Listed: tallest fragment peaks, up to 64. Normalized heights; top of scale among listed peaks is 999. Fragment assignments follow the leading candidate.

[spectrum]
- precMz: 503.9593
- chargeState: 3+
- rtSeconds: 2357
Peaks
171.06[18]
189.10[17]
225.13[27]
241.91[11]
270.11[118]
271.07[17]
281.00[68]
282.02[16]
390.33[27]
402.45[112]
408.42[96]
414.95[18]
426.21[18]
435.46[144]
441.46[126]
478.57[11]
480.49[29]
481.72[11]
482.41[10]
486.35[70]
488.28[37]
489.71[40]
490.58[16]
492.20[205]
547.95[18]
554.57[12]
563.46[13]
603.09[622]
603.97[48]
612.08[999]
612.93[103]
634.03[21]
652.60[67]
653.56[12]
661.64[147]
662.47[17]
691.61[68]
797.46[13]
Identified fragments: 612.08 y11++, 408.42 y11+++, 661.64 y12++, 634.03 b12++, 390.33 y7-H2O++, 489.71 y9-H2O++, 603.09 y11-H2O++, 402.45 y11-H2O+++, 652.60 y12-H2O++, 270.11 b3-H2O+, 486.35 a5+, 441.46 b9++ or y12+++
Top candidate: STVPEKAPAEKKPK
Est. probability: 90%
Competing matches: none found
Mods: none
Molecular formula: C67H116N18O21
Precursor error: -0.1 ppm
Explained intensity: 71%
Bond coverage: 3 of 13
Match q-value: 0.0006
From protein: Histone H2B (KIW84_075768, A0A9D4VUU3)
Position in protein: 20-33
Protein's organism: Pisum sativum
Neutral mass: 1508.856 Da
Residues the ladder does not order: S1-T2, P4-K12, P13-K14

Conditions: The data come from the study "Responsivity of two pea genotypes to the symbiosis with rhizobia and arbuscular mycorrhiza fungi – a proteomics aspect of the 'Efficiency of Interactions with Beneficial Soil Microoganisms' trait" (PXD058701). In terms of species, the sample is from Lathyrus oleraceus. Conditions of this sample: strain: k-3358 (low responsive); material: root; treatment: Rhizobium leguminosarum bv. viciae RCAM 1026 + arbuscular mycorrhizal fungi; time: 4 weeks growth; medium: non-sterile soil. Digestion was done with trypsin. MS/MS on LTQ Orbitrap, fragmentation by CID. The fragment scans are low resolution (about ±0.5 m/z).